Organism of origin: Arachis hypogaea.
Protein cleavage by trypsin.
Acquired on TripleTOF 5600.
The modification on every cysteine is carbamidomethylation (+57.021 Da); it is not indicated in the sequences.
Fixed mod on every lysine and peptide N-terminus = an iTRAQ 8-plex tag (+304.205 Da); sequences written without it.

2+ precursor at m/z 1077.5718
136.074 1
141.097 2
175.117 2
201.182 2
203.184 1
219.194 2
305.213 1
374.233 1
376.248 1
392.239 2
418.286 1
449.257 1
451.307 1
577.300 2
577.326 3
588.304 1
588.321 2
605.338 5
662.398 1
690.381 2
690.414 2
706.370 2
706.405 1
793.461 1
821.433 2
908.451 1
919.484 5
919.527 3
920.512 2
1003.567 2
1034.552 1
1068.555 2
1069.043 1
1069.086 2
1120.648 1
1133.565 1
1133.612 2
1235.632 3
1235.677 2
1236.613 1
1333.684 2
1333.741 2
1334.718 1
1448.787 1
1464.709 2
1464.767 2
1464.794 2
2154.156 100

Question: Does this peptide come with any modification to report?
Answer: The answer is no.

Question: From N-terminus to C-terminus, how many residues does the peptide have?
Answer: It contains 17 residues.

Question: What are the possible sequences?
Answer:
* SGQLMSIVDNVTPGIYR	0.99

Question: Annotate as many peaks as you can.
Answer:
175.12,y1
605.34,y5
706.41,y6
919.48,y8
1034.55,y9
1133.61,y10
1333.68,y12
1464.77,y13
392.24,b1
449.26,b2
577.33,b3
690.41,b4
821.43,b5
908.45,b6
1120.65,b8
1235.68,b9
1448.79,b11
588.32,y5-NH3
1003.57,b7-H2O
793.46,a5
1068.56,parent-H2O++
1069.09,parent-NH3++
2154.16,parent
136.07,immonium Y
305.21,cleaved tag
1069.04,parent-H2O++ 13C

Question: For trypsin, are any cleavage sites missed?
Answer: Missed cleavages: none.

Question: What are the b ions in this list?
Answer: b1, b2, b3, b4, b5, b6, b8, b9 and b11.